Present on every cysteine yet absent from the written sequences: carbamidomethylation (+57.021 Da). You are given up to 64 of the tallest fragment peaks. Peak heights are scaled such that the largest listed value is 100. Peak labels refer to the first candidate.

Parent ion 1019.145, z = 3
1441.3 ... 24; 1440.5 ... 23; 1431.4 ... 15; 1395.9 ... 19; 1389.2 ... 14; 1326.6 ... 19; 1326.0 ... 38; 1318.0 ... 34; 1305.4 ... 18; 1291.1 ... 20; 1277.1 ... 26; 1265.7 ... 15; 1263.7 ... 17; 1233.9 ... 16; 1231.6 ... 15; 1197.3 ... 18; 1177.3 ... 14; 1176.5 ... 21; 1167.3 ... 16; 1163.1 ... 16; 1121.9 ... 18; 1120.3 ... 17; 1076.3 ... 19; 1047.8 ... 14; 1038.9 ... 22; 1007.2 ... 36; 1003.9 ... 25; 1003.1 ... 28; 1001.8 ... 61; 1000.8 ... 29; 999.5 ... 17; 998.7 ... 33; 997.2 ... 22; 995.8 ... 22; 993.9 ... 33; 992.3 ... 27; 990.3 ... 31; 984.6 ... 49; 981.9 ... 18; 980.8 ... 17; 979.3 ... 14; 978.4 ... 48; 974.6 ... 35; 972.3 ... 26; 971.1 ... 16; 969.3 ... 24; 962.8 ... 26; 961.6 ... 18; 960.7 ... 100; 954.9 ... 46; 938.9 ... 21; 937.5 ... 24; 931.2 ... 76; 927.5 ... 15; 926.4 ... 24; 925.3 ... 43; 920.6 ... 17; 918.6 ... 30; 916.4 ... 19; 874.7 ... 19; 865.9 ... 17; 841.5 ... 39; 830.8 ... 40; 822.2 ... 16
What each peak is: 830.8 b17 2+, 874.7 b18 2+ +S, 925.3 b19 2+ +T, 1047.8 b22 2+ +SSA, 1326.0 b28 2+
Top hit: GSQVNGDAPQAHALDQASTSSAGSLDLATGAAS (confidence 0.45)
Observed mass: 3054.413 Da

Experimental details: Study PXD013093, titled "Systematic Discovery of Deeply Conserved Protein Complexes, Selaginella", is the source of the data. This sample is of Selaginella moellendorffii origin. Recorded for this sample: run type: fraction series; material: green tissue; extract: native protein extract, size exclusion chromatography; fraction: SEC fraction 30. Protease for the digest: trypsin. Acquisition was done on Orbitrap Fusion Lumos. Fragment tolerance: 0.5 m/z.